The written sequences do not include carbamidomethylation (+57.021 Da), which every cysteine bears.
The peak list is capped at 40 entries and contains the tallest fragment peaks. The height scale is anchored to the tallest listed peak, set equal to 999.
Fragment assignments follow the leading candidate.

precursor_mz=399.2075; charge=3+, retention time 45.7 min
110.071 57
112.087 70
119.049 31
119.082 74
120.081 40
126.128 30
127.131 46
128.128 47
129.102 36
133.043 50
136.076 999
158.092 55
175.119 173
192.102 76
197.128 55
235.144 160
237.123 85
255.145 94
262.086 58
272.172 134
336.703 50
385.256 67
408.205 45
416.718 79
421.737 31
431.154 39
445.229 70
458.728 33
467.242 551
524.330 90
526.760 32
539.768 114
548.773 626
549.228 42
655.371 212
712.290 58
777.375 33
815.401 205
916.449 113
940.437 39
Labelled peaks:
175.119 y(1)+
272.172 y(2)+
385.256 y(3)+
336.703 y(5)++
416.718 y(6)++
467.242 y(7)++
548.773 y(8)++
158.092 y(1)-NH3+
255.145 y(2)-NH3+
524.330 y(4)-NH3+
655.371 y(5)-NH3+
815.401 y(6)-NH3+
408.205 y(6)-NH3++
916.449 y(7)-NH3+
458.728 y(7)-NH3++
539.768 y(8)-H2O++
235.144 a(2)+
262.086 internal TC
549.228 internal TCMR
112.087 imm(R-NH3)
133.043 imm(C(cam))
136.076 imm(Y)
Assignment: VYTCMRIPR 99%
Molecular formula: C51H86N16O13S2 | Backbone bonds with an ion: 7 of 8 | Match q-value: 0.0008 | Protein: Transmembrane anterior posterior transformation protein 1 (Tapt1, Q4VBD2) | Protein positions: 95-103 | Protein's organism: Mus musculus | Neutral mass: 1194.601 Da

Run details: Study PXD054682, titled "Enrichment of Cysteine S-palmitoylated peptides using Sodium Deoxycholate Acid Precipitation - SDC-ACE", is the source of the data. Species in the dataset: Acyrthosiphon pisum and Mus musculus. Experimental condition: material: tissue membrane protein fraction (pooled TMT mix of six tissues); tmt channels: kidney, heart, brain, liver, brown adipose tissue, white adipose tissue (2 replicates each), tissue mixture; extract: SDC-ACE enriched de-palmitoylated peptides; method: TMTpro labelling, high pH RP fractionation, Orbitrap Exploris 480, HCD; fraction: high pH fraction 02. The protein sample was treated with trypsin for digestion. Precursor fragmentation: HCD.